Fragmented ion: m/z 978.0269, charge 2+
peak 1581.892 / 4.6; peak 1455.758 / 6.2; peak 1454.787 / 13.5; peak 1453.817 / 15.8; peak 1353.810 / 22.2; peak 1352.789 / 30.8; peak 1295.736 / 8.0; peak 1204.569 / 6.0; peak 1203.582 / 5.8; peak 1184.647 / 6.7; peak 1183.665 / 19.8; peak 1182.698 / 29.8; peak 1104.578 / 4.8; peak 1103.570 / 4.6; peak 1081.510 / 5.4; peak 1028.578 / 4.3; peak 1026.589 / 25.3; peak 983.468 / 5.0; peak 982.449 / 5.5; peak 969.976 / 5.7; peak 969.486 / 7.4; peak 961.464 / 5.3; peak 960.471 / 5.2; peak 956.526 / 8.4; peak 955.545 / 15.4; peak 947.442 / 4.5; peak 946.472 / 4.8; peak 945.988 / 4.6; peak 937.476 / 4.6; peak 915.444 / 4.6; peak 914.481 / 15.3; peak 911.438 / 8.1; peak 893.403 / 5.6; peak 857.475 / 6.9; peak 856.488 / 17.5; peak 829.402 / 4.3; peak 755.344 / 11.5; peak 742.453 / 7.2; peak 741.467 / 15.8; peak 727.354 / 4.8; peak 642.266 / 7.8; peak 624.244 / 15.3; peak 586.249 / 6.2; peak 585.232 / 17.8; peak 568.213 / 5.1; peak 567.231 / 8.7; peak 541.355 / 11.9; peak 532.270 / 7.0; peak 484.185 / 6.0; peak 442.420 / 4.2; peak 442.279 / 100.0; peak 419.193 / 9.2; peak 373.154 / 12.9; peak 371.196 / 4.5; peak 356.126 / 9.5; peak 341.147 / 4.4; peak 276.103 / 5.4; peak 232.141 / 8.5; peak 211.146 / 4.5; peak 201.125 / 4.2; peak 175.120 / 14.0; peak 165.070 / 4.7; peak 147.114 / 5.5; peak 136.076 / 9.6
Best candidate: EPM[+15.9949]QTGIK[+27.9949]AVDSLVPIGR - likely; else EP[+15.9949]MQTGIK[+27.9949]AVDSLVPIGR - long shot
The fragments leave the site open.
Source protein: ATP synthase F(1) complex subunit alpha, mitochondrial (ATP5F1A, P25705)
Position in protein: 187-204
Observed mass: 1954.039 Da
Peak identities (top candidate): y4 442.279; y13 1352.789; y11 1182.698; y10 1026.589; b5-H2O 585.232; y8 856.488; y7 741.467; y14 1453.817; y9 955.545; y1 175.120; internal PM[+15.9949]Q 373.154; y5 541.355; b7-H2O 755.344; b3-H2O 356.126; y2 232.141; b8-H2O 911.438; b6-H2O 642.266; precursor-NH3++ 969.486; b4-H2O 484.185; b9-H2O 982.449; internal M[+15.9949]Q 276.103; b9-NH3 983.468; y15 1581.892; internal PI 211.146; internal SL 201.125

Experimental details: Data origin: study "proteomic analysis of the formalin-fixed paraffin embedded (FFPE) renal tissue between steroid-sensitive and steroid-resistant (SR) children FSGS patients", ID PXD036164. The sample material stems from Homo sapiens. Sample conditions: material: kidney biopsy, formalin-fixed paraffin-embedded; clinical group: focal segmental glomerulosclerosis (children). Protease for the digest: trypsin. Instrument = Q Exactive HF; fragmentation = HCD.